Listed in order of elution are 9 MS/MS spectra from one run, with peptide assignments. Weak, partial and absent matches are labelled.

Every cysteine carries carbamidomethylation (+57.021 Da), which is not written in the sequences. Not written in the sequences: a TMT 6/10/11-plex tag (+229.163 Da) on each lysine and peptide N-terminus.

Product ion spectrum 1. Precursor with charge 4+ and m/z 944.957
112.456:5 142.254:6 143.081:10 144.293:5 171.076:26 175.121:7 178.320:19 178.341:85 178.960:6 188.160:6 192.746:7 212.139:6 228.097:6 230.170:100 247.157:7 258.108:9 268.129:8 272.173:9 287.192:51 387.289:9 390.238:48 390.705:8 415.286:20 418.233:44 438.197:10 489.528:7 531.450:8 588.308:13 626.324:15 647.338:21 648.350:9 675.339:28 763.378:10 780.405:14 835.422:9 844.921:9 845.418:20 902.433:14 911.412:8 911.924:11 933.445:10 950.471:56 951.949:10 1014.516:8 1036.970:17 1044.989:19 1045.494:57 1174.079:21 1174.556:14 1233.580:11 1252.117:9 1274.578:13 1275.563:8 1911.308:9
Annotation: [(175.121, "y1"), (272.173, "y2"), (780.405, "y8"), (390.705, "y8 2+"), (950.471, "y10"), (911.412, "y19 2+"), (1044.989, "y22 2+"), (1252.117, "y24 2+"), (287.192, "b1"), (418.233, "b2"), (588.308, "b4"), (675.339, "b5"), (845.418, "b7"), (902.433, "b8"), (844.921, "b14 2+"), (763.378, "y8-NH3"), (933.445, "y10-NH3"), (1233.580, "y13-NH3"), (390.238, "a2"), (647.338, "a5"), (228.097, "int P[+15.9949]GG"), (258.108, "int P[+15.9949]GS"), (268.129, "int P[+15.9949]GP"), (438.197, "int P[+15.9949]GPP[+15.9949]G"), (230.170, "tag ion")]
Hits:
1) GMP[+15.9949]GSP[+15.9949]GGP[+15.9949]GSDGKP[+15.9949]GPP[+15.9949]GSQGESGRP[+15.9949]GP[+15.9949]PGPSGPR | 40%

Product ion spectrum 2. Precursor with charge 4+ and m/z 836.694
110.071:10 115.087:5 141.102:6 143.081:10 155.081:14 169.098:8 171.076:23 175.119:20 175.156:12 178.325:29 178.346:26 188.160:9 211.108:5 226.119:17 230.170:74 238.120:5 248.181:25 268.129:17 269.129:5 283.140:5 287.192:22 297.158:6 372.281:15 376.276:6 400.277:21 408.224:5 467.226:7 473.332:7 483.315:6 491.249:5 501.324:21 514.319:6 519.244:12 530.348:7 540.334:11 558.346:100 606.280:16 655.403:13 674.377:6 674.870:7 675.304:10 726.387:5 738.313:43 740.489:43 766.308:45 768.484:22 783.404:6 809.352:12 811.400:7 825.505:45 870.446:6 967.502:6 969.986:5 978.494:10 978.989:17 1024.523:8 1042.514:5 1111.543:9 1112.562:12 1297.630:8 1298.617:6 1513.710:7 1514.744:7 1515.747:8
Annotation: [(175.119, "y1"), (726.387, "y8"), (783.404, "y9"), (870.446, "y10"), (967.502, "y11"), (1024.523, "y12"), (1111.543, "y13"), (1297.630, "y15"), (287.192, "b1"), (400.277, "b2"), (501.324, "b3"), (558.346, "b4"), (655.403, "b5"), (768.484, "b6"), (825.505, "b7"), (483.315, "b3-H2O"), (540.334, "b4-H2O"), (372.281, "a2"), (473.332, "a3"), (530.348, "a4"), (740.489, "a6"), (226.119, "int GPA"), (268.129, "int P[+15.9949]GP"), (283.140, "int GPAG"), (297.158, "int PAGA"), (467.226, "int P[+15.9949]GPAGA"), (230.170, "tag ion")]
Hits:
1) GLTGPIGP[+15.9949]P[+15.9949]GPAGAP[+15.9949]GDKGESGPSGPAGPTGAR | 20%
2) GLTGPIGPP[+15.9949]GP[+15.9949]AGAP[+15.9949]GDKGESGPSGPAGPTGAR | 20%

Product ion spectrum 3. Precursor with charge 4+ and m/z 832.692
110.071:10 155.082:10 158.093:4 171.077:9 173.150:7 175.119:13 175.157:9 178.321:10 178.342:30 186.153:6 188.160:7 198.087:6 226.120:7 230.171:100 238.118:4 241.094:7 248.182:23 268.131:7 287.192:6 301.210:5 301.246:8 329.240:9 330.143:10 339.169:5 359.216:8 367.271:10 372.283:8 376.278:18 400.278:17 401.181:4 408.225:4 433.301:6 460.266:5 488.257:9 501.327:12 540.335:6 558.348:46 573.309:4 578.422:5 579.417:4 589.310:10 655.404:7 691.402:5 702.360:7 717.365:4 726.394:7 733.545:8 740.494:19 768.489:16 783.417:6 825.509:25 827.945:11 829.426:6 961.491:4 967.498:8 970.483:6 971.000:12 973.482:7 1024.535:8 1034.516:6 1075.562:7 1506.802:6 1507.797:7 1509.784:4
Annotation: [(175.119, "y1"), (726.394, "y8"), (783.417, "y9"), (967.498, "y11"), (1024.535, "y12"), (827.945, "y16 2+"), (970.483, "y19 2+"), (1034.516, "y21 2+"), (287.192, "b1"), (400.278, "b2"), (501.327, "b3"), (558.348, "b4"), (655.404, "b5"), (768.489, "b6"), (825.509, "b7"), (158.093, "y1-NH3"), (961.491, "y19-H2O 2+"), (540.335, "b4-H2O"), (372.283, "a2"), (740.494, "a6"), (226.120, "int GPA"), (268.131, "int GPP[+15.9949]"), (339.169, "int P[+15.9949]GPA"), (829.426, "int P[+15.9949]GDKGE"), (230.171, "tag ion")]
Hits:
1) GLTGPIGPP[+15.9949]GPAGAP[+15.9949]GDKGESGPSGPAGPTGAR | 35%

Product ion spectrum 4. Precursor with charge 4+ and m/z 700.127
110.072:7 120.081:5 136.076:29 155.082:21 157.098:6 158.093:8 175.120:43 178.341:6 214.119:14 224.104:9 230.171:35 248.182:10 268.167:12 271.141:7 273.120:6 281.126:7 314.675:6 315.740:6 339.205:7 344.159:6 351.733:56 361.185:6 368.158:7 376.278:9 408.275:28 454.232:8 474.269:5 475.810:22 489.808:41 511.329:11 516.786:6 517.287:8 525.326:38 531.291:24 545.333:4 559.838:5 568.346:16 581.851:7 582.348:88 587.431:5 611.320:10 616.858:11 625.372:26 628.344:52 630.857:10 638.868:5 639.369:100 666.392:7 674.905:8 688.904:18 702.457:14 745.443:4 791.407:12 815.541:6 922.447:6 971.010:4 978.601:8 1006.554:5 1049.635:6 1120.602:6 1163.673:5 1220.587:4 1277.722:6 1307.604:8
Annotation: no assignments
Hits: unidentified

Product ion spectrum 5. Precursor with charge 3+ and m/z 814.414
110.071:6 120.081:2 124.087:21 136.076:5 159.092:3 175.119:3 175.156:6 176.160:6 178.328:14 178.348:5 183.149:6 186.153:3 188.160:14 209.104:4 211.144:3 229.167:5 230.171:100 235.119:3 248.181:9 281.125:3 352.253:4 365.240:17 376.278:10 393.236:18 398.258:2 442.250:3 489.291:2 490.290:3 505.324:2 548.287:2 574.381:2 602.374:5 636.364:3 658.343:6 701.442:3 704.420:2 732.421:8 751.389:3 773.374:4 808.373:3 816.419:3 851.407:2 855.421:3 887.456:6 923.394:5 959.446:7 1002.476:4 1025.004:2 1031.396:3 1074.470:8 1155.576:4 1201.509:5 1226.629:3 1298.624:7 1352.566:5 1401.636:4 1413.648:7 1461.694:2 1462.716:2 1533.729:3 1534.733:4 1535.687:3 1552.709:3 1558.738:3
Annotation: [(376.278, "y1"), (505.324, "y2"), (636.364, "y3"), (773.374, "y4"), (1074.470, "y6"), (855.421, "y12 2+"), (1025.004, "y15 2+"), (393.236, "b1"), (490.290, "b2"), (732.421, "b4"), (365.240, "a1"), (704.420, "a4"), (110.071, "H immonium"), (136.076, "Y immonium"), (159.092, "W immonium"), (230.171, "tag ion")]
Hits:
1) YPIEHGIITNWDDMEK + a sodium ion in place of a proton (+21.982 Da) (site open) | 90%

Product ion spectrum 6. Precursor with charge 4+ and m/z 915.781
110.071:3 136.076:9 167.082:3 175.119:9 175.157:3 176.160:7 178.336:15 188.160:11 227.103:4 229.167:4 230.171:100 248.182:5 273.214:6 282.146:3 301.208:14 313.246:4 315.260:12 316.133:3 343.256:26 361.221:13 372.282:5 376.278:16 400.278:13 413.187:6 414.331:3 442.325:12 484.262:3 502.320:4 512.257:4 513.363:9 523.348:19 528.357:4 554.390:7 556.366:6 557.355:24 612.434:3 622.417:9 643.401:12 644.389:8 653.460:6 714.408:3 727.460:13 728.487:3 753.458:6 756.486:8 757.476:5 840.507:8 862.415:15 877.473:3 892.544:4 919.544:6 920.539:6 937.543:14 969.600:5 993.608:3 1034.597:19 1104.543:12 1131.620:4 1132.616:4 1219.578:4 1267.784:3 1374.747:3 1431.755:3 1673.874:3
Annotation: [(376.278, "y1"), (523.348, "y2"), (622.417, "y3"), (753.458, "y4"), (937.543, "y6"), (1034.597, "y7"), (1374.747, "y10"), (343.256, "b1"), (442.325, "b2"), (557.355, "b3"), (644.389, "b4"), (757.476, "b5"), (920.539, "b6"), (1132.616, "b8"), (919.544, "y6-H2O"), (1131.620, "y8-NH3"), (315.260, "a1"), (414.331, "a2"), (892.544, "a6"), (282.146, "int PPS"), (316.133, "int PSM"), (413.187, "int PPSM"), (502.320, "int GSK"), (512.257, "int PPSMV"), (554.390, "int KPV"), (653.460, "int PVKV"), (714.408, "int PDGSK"), (136.076, "Y immonium"), (230.171, "tag ion")]
Hits:
1) LVN[+0.9840]SLYPDGSKPVKVPENPPSMVFK | 85%
Elemental formula: C158[13C]16H279N33[15N]4O45S; Order not shown by the fragments: P7-D8, G9-V15, P16-N18, P20-S21

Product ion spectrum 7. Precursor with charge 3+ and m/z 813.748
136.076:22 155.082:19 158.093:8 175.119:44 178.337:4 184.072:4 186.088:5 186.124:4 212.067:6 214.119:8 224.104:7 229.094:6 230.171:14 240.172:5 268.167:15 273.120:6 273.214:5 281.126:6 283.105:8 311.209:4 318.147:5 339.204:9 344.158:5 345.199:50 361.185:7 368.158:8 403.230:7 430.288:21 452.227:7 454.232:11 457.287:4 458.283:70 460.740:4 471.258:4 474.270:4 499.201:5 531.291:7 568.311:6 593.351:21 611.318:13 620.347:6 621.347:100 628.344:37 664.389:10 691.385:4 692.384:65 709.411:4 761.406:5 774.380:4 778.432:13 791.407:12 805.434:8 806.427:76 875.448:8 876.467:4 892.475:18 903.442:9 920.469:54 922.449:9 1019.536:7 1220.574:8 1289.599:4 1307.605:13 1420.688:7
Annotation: [(175.119, "y1"), (361.185, "y3"), (474.270, "y4"), (531.291, "y5"), (628.344, "y6"), (791.407, "y7"), (922.449, "y8"), (1220.574, "y12"), (1307.605, "y13"), (1420.688, "y14"), (345.199, "b1"), (458.283, "b2"), (621.347, "b3"), (692.384, "b4"), (806.427, "b5"), (920.469, "b6"), (1019.536, "b7"), (158.093, "y1-NH3"), (273.120, "y2-NH3"), (344.158, "y3-NH3"), (611.318, "y6-NH3"), (774.380, "y7-NH3"), (1289.599, "y13-H2O"), (903.442, "b6-NH3"), (430.288, "a2"), (593.351, "a3"), (664.389, "a4"), (778.432, "a5"), (892.475, "a6"), (155.082, "int PG"), (186.088, "int AN"), (186.124, "int NV-CO"), (214.119, "int NV"), (229.094, "int NN"), (268.167, "int PGI"), (318.147, "int YPG"), (339.204, "int PGIA"), (454.232, "int PGIAD"), (136.076, "Y immonium"), (230.171, "tag ion")]
Hits:
1) DLYANNVLSGGT[-18.0106]TMYPGIADR | 40%
2) DLYANNVLSGGTT[-18.0106]MYPGIADR | 40%
3) DLYANNVLS[-18.0106]GGTTMYPGIADR | 5%

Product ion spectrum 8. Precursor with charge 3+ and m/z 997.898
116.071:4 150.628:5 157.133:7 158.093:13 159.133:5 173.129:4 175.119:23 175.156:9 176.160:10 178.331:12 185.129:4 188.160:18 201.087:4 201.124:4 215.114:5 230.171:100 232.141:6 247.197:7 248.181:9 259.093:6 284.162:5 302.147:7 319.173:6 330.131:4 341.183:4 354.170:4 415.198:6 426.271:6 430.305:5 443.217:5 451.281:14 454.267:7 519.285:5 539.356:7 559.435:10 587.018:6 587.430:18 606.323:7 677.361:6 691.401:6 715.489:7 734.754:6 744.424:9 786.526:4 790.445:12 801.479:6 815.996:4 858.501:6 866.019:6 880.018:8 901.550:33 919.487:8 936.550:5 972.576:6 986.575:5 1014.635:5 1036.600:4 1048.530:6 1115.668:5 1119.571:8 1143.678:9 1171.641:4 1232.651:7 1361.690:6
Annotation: [(175.119, "y1"), (232.141, "y2"), (319.173, "y3"), (519.285, "y5"), (606.323, "y6"), (677.361, "y7"), (790.445, "y8"), (919.487, "y9"), (1048.530, "y10"), (1119.571, "y11"), (1232.651, "y12"), (1361.690, "y13"), (587.430, "b1"), (715.489, "b2"), (786.526, "b3"), (901.550, "b4"), (451.281, "b4 2+"), (1014.635, "b5"), (1143.678, "b6"), (880.018, "b9 2+"), (936.550, "b10 2+"), (1036.600, "b12 2+"), (158.093, "y1-NH3"), (215.114, "y2-NH3"), (302.147, "y3-NH3"), (559.435, "a1"), (157.133, "int LA-CO"), (173.129, "int SL-CO"), (185.129, "int LA"), (201.087, "int AE"), (201.124, "int SL"), (259.093, "int EE"), (330.131, "int AEE"), (443.217, "int EELA"), (230.171, "tag ion")]
Hits:
1) KQADLEKEELAEELASSLSGR with an M+1 precursor | 99%
Elemental formula: C120[13C]12H223N30[15N]3O44; Order not shown by the fragments: K7-E8, S17-L18

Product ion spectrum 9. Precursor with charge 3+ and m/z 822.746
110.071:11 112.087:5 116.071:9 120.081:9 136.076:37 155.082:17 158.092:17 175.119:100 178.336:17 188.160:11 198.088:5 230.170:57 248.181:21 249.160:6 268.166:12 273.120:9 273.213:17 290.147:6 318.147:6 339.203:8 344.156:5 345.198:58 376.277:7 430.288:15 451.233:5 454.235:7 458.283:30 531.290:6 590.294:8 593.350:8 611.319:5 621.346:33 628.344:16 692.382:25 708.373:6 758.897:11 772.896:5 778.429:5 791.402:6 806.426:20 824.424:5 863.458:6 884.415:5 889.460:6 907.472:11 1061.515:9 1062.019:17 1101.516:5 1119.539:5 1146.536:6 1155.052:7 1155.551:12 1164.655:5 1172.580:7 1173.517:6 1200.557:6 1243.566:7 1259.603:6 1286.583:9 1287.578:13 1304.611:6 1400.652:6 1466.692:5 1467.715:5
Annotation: no assignments
Hits: not identified

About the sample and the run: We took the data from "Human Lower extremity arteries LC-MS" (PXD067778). The biological source of the sample is Homo sapiens. The study screens proteins in lower extremity arteries from patients with type 2 diabetes and from non-diabetic controls to find therapeutic targets for diabetic vascular complications. Three diabetic and three control artery samples, obtained at amputation, were labelled with a 6-plex TMT and measured together in repeated injections. Sample conditions: material: lower extremity artery. The proteins were cleaved with trypsin. MS/MS on TripleTOF 5600, fragmentation by HCD.